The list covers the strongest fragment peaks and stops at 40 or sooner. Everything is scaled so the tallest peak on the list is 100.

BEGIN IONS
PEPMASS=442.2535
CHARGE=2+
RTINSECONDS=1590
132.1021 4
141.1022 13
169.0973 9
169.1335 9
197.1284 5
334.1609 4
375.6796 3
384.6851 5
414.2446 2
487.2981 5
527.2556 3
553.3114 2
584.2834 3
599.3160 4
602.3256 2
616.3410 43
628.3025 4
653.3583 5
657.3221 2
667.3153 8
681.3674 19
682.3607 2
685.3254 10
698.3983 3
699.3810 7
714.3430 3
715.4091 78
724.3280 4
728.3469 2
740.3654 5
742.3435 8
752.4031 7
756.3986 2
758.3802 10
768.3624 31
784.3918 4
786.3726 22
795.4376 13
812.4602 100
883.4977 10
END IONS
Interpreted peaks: 132.1021 [y1] | 141.1022 [a2] | 169.0973 [b2] | 169.1335 [int. PV-CO] | 197.1284 [int. PV] | 487.2981 [y4] | 553.3114 [b5] | 599.3160 [y5-NH3] | 616.3410 [y5] | 681.3674 [int. PVERAQ] | 715.4091 [y6] | 752.4031 [b7] | 795.4376 [y7-NH3] | 812.4602 [y7] | 883.4977 [precursor]
Suggested sequence: APVERAQL, probability 98%
Formula: C38H66N12O12; Monoisotopic mass: 882.4923 Da; Explained intensity: 68%; Cleavages seen: 6 of 7; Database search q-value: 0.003; Species: Homo sapiens; Observed mass: 882.492 Da; Stretches of unproven order: A6-Q7

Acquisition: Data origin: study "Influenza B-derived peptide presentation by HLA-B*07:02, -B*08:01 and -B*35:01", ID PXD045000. The sample analysed here came from Homo sapiens. Experimental condition: strain: C1R.B*07:02; material: B-lymphoblastoid cells; genotype: transfected with HLA-B*07:02; treatment: uninfected; extract: HLA class I peptides immunopurified with W6/32 antibody; fraction: pool 9. Note that the peptides were measured with no protease digestion. Acquired on Q Exactive.